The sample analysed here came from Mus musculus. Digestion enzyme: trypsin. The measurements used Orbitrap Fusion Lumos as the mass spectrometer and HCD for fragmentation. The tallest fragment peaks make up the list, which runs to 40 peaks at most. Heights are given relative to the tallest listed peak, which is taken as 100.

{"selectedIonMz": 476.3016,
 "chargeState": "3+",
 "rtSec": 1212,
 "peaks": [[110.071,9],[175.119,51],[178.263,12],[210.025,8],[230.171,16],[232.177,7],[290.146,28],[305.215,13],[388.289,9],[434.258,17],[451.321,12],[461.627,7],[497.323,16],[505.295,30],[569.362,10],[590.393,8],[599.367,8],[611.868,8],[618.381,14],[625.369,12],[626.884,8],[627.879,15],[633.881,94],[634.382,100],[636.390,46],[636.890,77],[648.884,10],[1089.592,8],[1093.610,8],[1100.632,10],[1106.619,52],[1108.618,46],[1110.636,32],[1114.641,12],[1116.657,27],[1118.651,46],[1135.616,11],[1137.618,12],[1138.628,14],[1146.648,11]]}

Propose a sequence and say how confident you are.
(+304.21)-EAITTK(+304.21)R - 95%

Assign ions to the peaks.
mz,ion
175.119,y1
497.323,y6²⁺
434.258,b1
505.295,b2
618.381,b3
305.215,cleaved tag

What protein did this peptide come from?
Titin (Ttn, A2ASS6), residues 632 to 638.